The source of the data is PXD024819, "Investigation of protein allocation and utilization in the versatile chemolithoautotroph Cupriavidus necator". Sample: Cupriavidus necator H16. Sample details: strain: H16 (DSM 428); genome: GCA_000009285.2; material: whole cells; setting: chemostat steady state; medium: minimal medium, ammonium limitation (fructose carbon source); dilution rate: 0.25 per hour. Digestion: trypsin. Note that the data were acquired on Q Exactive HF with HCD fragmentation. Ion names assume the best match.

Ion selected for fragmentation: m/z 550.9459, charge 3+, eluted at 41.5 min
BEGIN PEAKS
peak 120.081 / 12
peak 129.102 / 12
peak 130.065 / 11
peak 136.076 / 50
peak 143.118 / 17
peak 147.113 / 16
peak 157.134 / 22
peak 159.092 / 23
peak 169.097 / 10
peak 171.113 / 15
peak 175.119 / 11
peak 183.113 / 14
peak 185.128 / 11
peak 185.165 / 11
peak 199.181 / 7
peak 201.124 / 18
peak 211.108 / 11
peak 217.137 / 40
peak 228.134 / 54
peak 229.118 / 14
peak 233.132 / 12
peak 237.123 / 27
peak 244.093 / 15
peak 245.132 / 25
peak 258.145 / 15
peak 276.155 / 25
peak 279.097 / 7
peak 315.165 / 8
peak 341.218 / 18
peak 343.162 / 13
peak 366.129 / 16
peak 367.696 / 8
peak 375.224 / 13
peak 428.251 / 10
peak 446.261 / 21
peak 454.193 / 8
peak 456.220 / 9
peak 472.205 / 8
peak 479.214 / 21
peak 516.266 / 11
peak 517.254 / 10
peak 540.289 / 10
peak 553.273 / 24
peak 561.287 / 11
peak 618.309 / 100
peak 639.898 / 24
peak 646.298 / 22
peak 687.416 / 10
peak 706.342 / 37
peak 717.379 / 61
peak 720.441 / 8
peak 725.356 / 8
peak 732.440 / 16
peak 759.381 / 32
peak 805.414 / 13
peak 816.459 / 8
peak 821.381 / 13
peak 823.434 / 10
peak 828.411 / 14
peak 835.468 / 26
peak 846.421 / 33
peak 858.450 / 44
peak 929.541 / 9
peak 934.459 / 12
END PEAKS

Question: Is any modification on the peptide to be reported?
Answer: No.

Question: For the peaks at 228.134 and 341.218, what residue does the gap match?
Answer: The interval measures 113.084 and matches leucine or isoleucine (L/I), residue mass 113.084.

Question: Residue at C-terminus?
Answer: Lysine, written K.

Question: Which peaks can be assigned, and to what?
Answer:
* 147.113 = y1 +K
* 276.155 = y2 +E
* 375.224 = y3 +V
* 446.261 = y4 +A
* 561.287 = y5 +D
* 618.309 = y6 +G
* 717.379 = y7 +V
* 846.421 = y8 +E
* 228.134 = b2 +VQ
* 341.218 = b3 +I
* 428.251 = b4 +S
* 706.342 = b6 +YD
* 805.414 = b7 +V
* 934.459 = b8 +E
* 129.102 = y1-H2O
* 258.145 = y2-H2O
* 828.411 = y8-H2O
* 211.108 = b2-NH3
* 143.118 = int(AV-CO)
* 171.113 = int(AV)
* 183.113 = int(IS-H2O)
* 201.124 = int(IS)
* 229.118 = int(VE)
* 244.093 = int(GDA)
* 279.097 = int(YD)
* 343.162 = int(VGDA)
* 366.129 = int(SYD)
* 479.214 = int(ISYD)
* 136.076 = Imm-Y

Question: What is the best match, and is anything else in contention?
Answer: VQISYDVEVGDAVEK
P(correct): 99%

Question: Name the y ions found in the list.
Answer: y1, y2, y3, y4, y5, y6, y7 and y8.

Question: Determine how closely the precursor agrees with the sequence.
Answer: The error is +0.6 ppm relative to the theoretical m/z of 550.9456.

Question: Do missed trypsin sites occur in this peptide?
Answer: There are none.